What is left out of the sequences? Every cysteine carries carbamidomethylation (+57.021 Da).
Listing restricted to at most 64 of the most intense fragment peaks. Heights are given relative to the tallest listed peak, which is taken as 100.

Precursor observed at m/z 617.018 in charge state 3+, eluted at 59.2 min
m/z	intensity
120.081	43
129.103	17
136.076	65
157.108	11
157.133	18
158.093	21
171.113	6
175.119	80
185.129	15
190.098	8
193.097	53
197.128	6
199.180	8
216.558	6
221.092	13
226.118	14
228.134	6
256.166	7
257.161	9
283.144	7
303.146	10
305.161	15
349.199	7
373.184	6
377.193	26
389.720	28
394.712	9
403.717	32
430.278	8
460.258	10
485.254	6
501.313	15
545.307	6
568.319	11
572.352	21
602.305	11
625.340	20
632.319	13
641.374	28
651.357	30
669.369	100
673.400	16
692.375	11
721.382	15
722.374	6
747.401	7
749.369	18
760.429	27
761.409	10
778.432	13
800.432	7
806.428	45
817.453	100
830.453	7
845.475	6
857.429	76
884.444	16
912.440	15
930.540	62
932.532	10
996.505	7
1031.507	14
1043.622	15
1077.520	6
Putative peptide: RPNISTHLLGSTAAGVVR
Conf.: 0.99
Competing matches: none found
Modified residues: none | Chemical formula: C79H137N27O24 | Backbone bonds with an ion: 11 of 17 | Residues whose order the peaks leave open: R1-S5, G15-V17
Assignments:
ion	m/z
y1	175.119
y4	430.278
y5	501.313
y6	572.352
y7	673.400
y8	760.429
y9	817.453
y10	930.540
y11	1043.622
y13++	641.374
b5	568.319
b6	669.369
b7	806.428
b7++	403.717
b8++	460.258
b10++	545.307
y1-H2O	157.108
y1-NH3	158.093
y2-NH3	257.161
y9-NH3	800.432
b6-H2O	651.357
b7-H2O++	394.712
a7	778.432
int. LG	171.113
int. NI	228.134
int. GVV	256.166

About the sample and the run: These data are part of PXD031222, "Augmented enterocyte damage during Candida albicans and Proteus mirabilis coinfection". Organisms in this study: Candida albicans and Proteus mirabilis HI4320. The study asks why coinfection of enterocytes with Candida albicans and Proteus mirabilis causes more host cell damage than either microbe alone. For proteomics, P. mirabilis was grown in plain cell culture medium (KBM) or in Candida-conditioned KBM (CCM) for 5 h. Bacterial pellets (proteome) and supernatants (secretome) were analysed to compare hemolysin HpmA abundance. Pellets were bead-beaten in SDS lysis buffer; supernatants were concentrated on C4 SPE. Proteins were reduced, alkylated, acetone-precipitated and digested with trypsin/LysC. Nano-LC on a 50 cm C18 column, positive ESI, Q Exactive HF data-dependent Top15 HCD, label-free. The peptides come from proteins digested with trypsin. The peptides were measured on Q Exactive HF.